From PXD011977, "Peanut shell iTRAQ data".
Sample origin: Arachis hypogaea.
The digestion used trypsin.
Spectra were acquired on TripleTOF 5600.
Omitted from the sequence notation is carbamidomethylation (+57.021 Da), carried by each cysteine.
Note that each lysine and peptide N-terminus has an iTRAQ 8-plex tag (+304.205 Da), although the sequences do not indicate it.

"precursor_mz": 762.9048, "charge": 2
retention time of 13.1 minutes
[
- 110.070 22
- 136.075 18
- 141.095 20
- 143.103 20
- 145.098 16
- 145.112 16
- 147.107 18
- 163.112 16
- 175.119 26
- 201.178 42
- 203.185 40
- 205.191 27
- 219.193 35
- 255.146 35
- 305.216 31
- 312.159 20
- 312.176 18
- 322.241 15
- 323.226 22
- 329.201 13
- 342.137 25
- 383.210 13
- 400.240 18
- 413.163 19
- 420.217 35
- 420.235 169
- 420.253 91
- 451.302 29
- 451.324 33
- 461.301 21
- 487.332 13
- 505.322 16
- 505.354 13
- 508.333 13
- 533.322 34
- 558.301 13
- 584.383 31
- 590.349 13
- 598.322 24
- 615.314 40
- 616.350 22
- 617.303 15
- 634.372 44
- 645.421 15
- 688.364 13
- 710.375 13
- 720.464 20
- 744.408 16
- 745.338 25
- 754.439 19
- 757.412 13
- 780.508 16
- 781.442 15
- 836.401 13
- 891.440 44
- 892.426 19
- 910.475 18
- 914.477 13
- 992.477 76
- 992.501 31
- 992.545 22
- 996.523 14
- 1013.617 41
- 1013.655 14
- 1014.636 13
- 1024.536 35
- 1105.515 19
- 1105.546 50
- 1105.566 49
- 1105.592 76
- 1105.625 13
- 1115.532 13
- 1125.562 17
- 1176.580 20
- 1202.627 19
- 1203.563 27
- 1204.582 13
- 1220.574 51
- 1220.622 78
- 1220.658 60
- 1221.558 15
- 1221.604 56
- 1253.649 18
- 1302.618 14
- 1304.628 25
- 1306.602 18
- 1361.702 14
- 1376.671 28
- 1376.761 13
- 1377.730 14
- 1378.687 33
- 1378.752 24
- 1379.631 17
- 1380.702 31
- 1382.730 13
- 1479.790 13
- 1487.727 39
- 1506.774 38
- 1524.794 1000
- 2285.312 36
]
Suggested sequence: DITFENTAGPR
Certainty: 99%
Modified residues: only the fixed ones; Chemical formula: C59[13C]7H105N18[15N]O22; Calculated mass: 1523.7887 Da; Error: +4.2 ppm; Backbone bonds with an ion: 9 of 10; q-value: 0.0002; Protein: Pectinesterase (Ahy_A03g014223, A0A445DXI5); Protein positions: 325-335; Organism: Arachis hypogaea; Measured neutral mass: 1523.795 Da
Peak labels: y1 at 175.119, y2-NH3 at 255.146, intact tag at 305.216, y4-NH3 at 383.210, b1 at 420.235, a2 at 505.322, b2 at 533.322, y6 at 615.314, b3-H2O at 616.350, b3 at 634.372, b4 at 781.442, y8 at 891.440, b5 at 910.475, y9 at 992.477, b6 at 1024.536, y10 at 1105.566, b7 at 1125.562, b9 at 1253.649, p at 1524.794